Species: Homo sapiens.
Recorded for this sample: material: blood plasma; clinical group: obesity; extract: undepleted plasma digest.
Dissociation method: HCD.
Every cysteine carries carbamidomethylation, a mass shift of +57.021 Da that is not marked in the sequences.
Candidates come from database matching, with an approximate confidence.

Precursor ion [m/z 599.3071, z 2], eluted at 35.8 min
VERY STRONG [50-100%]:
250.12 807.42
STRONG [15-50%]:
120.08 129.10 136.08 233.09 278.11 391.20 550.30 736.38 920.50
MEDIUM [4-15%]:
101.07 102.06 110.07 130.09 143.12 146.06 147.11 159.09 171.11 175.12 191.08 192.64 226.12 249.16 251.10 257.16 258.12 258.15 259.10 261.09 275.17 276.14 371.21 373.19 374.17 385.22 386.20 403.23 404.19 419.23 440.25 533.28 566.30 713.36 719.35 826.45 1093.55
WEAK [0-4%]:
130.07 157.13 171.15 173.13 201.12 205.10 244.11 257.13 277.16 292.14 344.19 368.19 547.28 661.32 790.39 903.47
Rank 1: NYLAWFQQK
Estimated confidence: firm, 99%
Also possible: none found
Modified residues: none | Calculated monoisotopic mass: 1196.5978 Da | Mass error: +1.5 ppm | Matched intensity: 76% | Bonds covered: 7 of 8 | Measured neutral mass: 1196.600 Da | Residues whose order the peaks leave open: N1-Y2
Fragment assignments: 101.07 imm(Q), 120.08 imm(F), 129.10 y1-H2O+, 130.09 y1-NH3+, 136.08 imm(Y), 147.11 y1+, 159.09 imm(W), 249.16 YL-CO internal, 250.12 a2+, 257.13 QQ internal, 257.16 y2-H2O+, 258.12 AW internal, 258.15 y2-NH3+, 261.09 b2-NH3+, 275.17 y2+, 276.14 FQ internal, 277.16 YL internal, 278.11 b2+, 371.21 LAW internal, 373.19 b3-H2O+, 374.17 b3-NH3+, 385.22 y3-H2O+, 386.20 y3-NH3+, 391.20 b3+, 403.23 y3+, 404.19 FQQ internal, 550.30 y4+, 719.35 y5-NH3+, 736.38 y5+, 790.39 y6-NH3+, 807.42 y6+, 903.47 y7-NH3+, 920.50 y7+